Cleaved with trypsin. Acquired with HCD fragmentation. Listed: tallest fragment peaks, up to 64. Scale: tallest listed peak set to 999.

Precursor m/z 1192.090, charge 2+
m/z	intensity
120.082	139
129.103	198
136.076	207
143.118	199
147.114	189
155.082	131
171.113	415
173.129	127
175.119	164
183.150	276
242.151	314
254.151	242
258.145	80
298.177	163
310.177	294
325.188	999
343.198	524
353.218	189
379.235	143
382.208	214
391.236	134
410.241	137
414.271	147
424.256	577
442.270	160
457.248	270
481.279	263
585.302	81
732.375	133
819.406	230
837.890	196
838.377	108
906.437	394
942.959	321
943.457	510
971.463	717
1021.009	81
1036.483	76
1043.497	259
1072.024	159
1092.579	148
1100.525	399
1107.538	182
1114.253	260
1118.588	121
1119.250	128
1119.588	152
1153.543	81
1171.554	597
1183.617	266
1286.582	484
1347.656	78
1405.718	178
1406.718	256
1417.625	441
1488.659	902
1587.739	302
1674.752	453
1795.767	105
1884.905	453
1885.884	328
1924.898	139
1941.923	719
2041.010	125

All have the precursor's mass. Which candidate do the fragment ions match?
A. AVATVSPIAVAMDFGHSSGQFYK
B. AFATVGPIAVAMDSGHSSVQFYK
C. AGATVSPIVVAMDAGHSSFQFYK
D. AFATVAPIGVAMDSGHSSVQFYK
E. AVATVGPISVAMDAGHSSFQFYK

(E)

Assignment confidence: very high, 99%
Peak assignments: imm(F) (120.082), y1-18 (129.103), imm(Y) (136.076), a2 (143.118), y1 (147.114), internal-GP (155.082), b2 (171.113), b3 (242.151), internal-VGP (254.151), internal-TVG (258.145), internal-PIS (298.177), y2 (310.177), b4-18 (325.188), b4 (343.198), a5 (414.271), b5-18 (424.256), b5 (442.270), y3 (457.248), b6-18 (481.279), y4 (585.302), y5 (732.375), y6 (819.406), y15^2+ (837.890), y7 (906.437), y17^2+ (942.959), y17^2+ M+1 (943.457), y18^2+ (971.463), y19^2+ (1021.009), y8 (1043.497), y9 (1100.525), y10-18 (1153.543), y10 (1171.554), y11 (1286.582), y12 (1417.625), y13 (1488.659), y14 (1587.739), y15 (1674.752), y17 (1884.905), y18-17 (1924.898), y18 (1941.923), y19 (2041.010)